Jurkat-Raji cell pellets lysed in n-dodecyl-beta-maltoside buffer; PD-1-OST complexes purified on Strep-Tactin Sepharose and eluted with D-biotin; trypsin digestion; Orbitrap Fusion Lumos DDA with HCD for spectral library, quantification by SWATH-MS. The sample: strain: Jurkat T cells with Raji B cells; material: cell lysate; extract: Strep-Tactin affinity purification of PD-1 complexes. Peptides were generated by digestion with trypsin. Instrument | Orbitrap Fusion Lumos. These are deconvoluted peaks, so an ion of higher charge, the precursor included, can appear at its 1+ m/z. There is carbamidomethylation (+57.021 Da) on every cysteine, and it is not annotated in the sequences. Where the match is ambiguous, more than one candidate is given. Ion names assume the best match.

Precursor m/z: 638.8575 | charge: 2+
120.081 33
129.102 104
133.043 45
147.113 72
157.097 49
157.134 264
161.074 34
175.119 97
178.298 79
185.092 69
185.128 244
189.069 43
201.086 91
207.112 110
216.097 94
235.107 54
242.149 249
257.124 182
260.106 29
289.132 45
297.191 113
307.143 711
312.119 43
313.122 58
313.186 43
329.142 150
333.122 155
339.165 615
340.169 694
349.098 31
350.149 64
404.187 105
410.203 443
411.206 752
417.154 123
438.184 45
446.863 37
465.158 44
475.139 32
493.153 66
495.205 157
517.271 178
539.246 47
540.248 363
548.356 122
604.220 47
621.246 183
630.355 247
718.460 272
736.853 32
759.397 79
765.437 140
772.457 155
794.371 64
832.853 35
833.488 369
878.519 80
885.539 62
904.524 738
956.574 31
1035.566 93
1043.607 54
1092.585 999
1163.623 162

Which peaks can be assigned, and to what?
m/z 175.119: y_1
m/z 548.356: y_4
m/z 718.460: y_6
m/z 833.488: y_7
m/z 904.524: y_8
m/z 1035.566: y_9
m/z 1092.585: y_10
m/z 1163.623: y_11
m/z 185.128: b_2
m/z 242.149: b_3
m/z 157.134: a_2
m/z 260.106: int(AGM)
m/z 120.081: F immonium

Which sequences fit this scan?
LAGMADGLFLLR
Match probability: 0.99

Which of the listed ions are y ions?
y1, y4, y6, y7, y8, y9, y10 and y11.

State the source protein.
Tyrosine-protein kinase ZAP-70 (ZAP70, P43403), residues 26 to 37.

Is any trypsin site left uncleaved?
No, none.